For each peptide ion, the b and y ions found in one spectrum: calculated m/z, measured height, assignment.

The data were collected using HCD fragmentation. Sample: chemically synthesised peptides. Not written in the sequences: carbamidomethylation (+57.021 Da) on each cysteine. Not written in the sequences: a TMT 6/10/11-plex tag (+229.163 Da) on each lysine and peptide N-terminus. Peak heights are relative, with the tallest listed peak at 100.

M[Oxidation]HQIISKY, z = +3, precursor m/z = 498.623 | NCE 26
182.081: I = 3 = y(1); 257.636: I = 2 = b(2)^2+; 321.665: I = 83 = b(3)^2+; 377.206: I = 3 = b(1); 378.207: I = 54 = b(4)^2+; 434.749: I = 12 = b(5)^2+
478.265: I = 4 = b(6)^2+; 514.265: I = 29 = b(2); 539.339: I = 15 = y(2); 626.371: I = 100 = y(3); 642.323: I = 13 = b(3); 739.455: I = 79 = y(4)
755.407: I = 7 = b(4); 852.539: I = 21 = y(5)

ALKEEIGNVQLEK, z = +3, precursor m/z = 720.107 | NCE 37
301.207: I = 13 = b(1); 376.276: I = 39 = y(1); 386.278: I = 7 = b(3)^2+; 414.291: I = 8 = b(2); 450.800: I = 18 = b(4)^2+; 505.318: I = 38 = y(2)
515.321: I = 66 = b(5)^2+; 571.863: I = 21 = b(6)^2+; 600.374: I = 27 = b(7)^2+; 618.402: I = 42 = y(3); 657.395: I = 100 = b(8)^2+; 706.929: I = 36 = b(9)^2+
746.461: I = 37 = y(4); 770.959: I = 35 = b(10)^2+; 827.501: I = 8 = b(11)^2+; 845.529: I = 12 = y(5); 873.014: I = 6 = y(11)^2+; 892.022: I = 7 = b(12)^2+
900.592: I = 4 = b(4); 929.556: I = 6 = y(12)^2+; 959.572: I = 7 = y(6); 1016.594: I = 18 = y(7); 1029.635: I = 8 = b(5); 1129.678: I = 7 = y(8)
1142.719: I = 3 = b(6); 1199.740: I = 3 = b(7); 1258.720: I = 4 = y(9); 1313.783: I = 8 = b(8); 1387.763: I = 3 = y(10); 1412.851: I = 3 = b(9)
1540.910: I = 2 = b(10)

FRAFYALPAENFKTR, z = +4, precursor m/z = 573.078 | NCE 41
175.119: I = 23 = y(1); 267.173: I = 18 = b(2)^2+; 276.167: I = 6 = y(2); 302.692: I = 3 = b(3)^2+; 376.226: I = 7 = b(4)^2+; 377.239: I = 5 = b(1)
390.750: I = 3 = y(4)^2+; 397.894: I = 6 = y(8)^3+; 447.772: I = 27 = y(5)^2+; 457.758: I = 23 = b(5)^2+; 493.276: I = 59 = b(6)^2+; 512.293: I = 7 = y(6)^2+
533.340: I = 2 = b(2); 547.811: I = 18 = y(7)^2+; 549.819: I = 63 = b(7)^2+; 596.338: I = 100 = y(8)^2+; 598.345: I = 14 = b(8)^2+; 633.863: I = 18 = b(9)^2+
652.880: I = 14 = y(9)^2+; 672.049: I = 2 = b(13)^3+; 688.398: I = 11 = y(10)^2+; 698.385: I = 11 = b(10)^2+; 705.731: I = 3 = b(14)^3+; 751.445: I = 3 = b(4)
755.406: I = 6 = b(11)^2+; 769.930: I = 5 = y(11)^2+; 843.464: I = 2 = y(12)^2+; 894.536: I = 3 = y(5); 914.509: I = 8 = b(5); 985.546: I = 19 = b(6)
1023.578: I = 3 = y(6); 1094.616: I = 3 = y(7); 1098.630: I = 13 = b(7); 1191.668: I = 8 = y(8)

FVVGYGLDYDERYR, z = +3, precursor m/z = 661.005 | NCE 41
175.119: I = 56 = y(1); 247.645: I = 31 = y(3)^2+; 312.167: I = 100 = y(4)^2+; 338.182: I = 30 = y(2); 369.680: I = 5 = y(5)^2+; 377.239: I = 98 = b(1)
451.212: I = 52 = y(6)^2+; 476.307: I = 96 = b(2); 494.283: I = 6 = y(3); 575.375: I = 44 = b(3); 593.778: I = 5 = y(9)^2+; 623.326: I = 20 = y(4)
632.397: I = 82 = b(4); 753.355: I = 5 = y(12)^2+; 795.460: I = 15 = b(5); 852.482: I = 25 = b(6); 901.416: I = 6 = y(6)

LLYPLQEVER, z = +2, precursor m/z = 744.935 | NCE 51
175.119: I = 55 = y(1); 304.162: I = 7 = y(2); 343.254: I = 100 = b(1); 403.230: I = 10 = y(3); 456.338: I = 74 = b(2); 532.273: I = 4 = y(4)
619.402: I = 54 = b(3); 660.331: I = 2 = y(5); 716.454: I = 2 = b(4); 773.415: I = 2 = y(6); 829.539: I = 4 = b(5); 870.468: I = 5 = y(7)
1146.615: I = 1 = y(9)